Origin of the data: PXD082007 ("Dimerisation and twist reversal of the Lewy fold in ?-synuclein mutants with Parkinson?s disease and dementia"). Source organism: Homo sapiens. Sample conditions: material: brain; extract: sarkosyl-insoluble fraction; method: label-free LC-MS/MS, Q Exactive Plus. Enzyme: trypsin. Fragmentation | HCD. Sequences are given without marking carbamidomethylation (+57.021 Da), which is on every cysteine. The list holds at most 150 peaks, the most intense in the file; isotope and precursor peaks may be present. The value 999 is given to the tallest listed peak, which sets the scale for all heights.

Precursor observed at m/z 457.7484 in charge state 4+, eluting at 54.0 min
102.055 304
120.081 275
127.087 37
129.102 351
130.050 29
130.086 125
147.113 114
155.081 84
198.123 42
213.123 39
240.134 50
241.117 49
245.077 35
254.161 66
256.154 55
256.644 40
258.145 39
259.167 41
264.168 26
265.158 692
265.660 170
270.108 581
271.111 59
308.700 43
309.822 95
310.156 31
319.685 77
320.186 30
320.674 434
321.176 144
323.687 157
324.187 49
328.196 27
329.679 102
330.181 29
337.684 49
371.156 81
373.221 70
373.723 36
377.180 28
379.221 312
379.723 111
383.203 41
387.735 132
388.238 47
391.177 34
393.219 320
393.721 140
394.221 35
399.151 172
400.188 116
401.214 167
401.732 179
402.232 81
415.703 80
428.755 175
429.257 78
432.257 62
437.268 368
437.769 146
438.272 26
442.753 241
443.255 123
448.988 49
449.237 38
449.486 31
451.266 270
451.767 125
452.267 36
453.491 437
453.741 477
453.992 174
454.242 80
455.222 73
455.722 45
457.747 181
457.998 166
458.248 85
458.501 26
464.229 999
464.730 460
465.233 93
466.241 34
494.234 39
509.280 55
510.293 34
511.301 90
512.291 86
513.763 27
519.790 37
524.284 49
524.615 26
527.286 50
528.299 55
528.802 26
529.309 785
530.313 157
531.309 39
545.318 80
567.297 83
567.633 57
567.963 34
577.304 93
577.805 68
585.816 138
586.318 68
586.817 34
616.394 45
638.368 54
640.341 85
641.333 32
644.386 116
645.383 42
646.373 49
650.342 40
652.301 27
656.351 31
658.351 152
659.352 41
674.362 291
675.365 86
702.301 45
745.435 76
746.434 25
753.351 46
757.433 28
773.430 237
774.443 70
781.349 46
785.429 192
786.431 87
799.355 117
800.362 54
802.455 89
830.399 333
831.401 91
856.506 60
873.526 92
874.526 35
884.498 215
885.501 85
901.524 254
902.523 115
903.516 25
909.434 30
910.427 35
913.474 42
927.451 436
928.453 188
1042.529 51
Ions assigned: 453.741 parent-NH3++++ iso1, 453.491 parent-NH3++++, 927.451 b8, 129.102 y1-H2O, 393.219 y7-NH3++, 102.055 Imm-E, 674.362 y6, 451.266 y8++, 901.524 y8, 442.753 y8-NH3++, 884.498 y8-NH3, 785.429 y7-NH3, 928.453 b8 iso1, 457.747 parent++++, 401.732 y7++, 453.992 parent-NH3++++ iso2, 457.998 parent++++ iso1, 393.721 y7-NH3++ iso1, 130.086 y1-NH3, 451.767 y8++ iso1, 443.255 y8-NH3++ iso1, 902.523 y8 iso1, 147.113 y1, 802.455 y7, 786.431 y7-NH3 iso1, 675.365 y6 iso1, 885.501 y8-NH3 iso1, 458.248 parent++++ iso2, 402.232 y7++ iso1, 545.318 y5, 454.242 parent-NH3++++ iso3, 528.299 y5-NH3, 337.684 y6++, 383.203 y10+++, 452.267 y8++ iso2, 394.221 y7-NH3++ iso2, 656.351 y6-H2O, 909.434 b8-H2O, 458.501 parent++++ iso3
ID: IPDEIIDMVKEEVVAK (high)
Elemental formula: C81H138N18O27S
Calculated mass: 1826.9700 Da
Error: -3.0 ppm
Neutral mass: 1826.964 Da
Order taken from the database: I1-I6, D7-M8, E12-A15